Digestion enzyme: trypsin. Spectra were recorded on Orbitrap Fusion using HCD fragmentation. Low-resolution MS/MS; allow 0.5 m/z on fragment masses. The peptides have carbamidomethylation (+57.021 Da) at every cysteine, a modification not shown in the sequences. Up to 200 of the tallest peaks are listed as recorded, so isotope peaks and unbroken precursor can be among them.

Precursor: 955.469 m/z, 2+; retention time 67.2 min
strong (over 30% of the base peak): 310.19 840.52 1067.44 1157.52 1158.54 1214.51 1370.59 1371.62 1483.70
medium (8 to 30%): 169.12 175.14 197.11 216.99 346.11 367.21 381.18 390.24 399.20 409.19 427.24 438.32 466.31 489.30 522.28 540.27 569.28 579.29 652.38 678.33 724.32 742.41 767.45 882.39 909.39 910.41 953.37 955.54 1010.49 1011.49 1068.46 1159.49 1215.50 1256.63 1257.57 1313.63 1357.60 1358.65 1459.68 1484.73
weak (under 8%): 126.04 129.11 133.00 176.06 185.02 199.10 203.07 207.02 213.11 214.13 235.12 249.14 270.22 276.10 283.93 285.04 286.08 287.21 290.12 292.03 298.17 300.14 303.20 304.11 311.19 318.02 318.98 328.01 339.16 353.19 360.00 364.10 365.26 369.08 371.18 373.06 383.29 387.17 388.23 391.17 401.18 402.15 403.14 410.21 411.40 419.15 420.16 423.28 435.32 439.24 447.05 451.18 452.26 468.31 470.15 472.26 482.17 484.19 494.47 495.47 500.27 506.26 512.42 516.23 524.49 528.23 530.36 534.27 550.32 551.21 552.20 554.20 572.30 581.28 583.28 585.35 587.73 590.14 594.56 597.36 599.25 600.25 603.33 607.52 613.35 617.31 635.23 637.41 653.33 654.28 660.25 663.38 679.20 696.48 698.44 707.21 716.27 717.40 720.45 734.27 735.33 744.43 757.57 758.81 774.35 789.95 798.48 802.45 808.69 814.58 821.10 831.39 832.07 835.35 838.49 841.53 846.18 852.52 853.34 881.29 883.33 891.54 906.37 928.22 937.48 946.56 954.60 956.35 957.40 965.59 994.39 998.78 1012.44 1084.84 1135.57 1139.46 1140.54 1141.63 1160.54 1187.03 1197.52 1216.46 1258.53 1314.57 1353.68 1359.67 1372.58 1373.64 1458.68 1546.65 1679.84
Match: ETPVLGVFNADDYVSQR (confidence 0.99)
Share of listed intensity explained: 44% | Bonds covered: 14 of 16 | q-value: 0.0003 | Precursor neutral mass: 1908.923 Da
Labelled peaks: 175.14 = y1, 203.07 = a2, 213.11 = b2-H2O, 300.14 = a3, 303.20 = y2, 310.19 = b3-H2O, 390.24 = y3, 391.17 = y3 isotope, 399.20 = a4, 409.19 = b4-H2O, 410.21 = b4-H2O isotope, 427.24 = b4, 472.26 = y4-NH3, 489.30 = y4, 522.28 = b5-H2O, 540.27 = b5, 569.28 = a6, 579.29 = b6-H2O, 597.36 = b6, 652.38 = y5, 653.33 = y5 isotope, 678.33 = b7-H2O, 679.20 = b7-H2O isotope, 742.41 = y13 2+, 767.45 = y6, 840.52 = y15 2+, 882.39 = y7, 883.33 = y7 isotope, 953.37 = y8, 1010.49 = b10-H2O, 1067.44 = y9, 1068.46 = y9 isotope, 1197.52 = y10-NH3, 1214.51 = y10, 1215.50 = y10 isotope, 1313.63 = y11, 1314.57 = y11 isotope, 1370.59 = y12, 1371.62 = y12 isotope, 1483.70 = y13, 1484.73 = y13 isotope, 1679.84 = y15